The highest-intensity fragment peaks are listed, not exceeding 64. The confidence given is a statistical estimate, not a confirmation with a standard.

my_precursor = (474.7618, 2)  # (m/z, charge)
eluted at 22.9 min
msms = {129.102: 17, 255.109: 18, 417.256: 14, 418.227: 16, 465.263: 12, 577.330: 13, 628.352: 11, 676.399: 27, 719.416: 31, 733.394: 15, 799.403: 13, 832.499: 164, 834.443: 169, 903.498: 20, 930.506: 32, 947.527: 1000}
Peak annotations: no assignments
Matches: {"AKAKPEASF": "60%"}
Apparently also in the isolation window: DRVTRSTL, charge 2, m/z 474.27; its peaks: y(5) (577.330); b(5) (628.352); y(6) (676.399); y(7) (832.499)

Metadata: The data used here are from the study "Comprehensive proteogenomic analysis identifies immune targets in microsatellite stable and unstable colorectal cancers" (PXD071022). Sample organism: Homo sapiens. These peptides were analyzed without prior protease digestion. Instrument for these spectra: Orbitrap Ascend.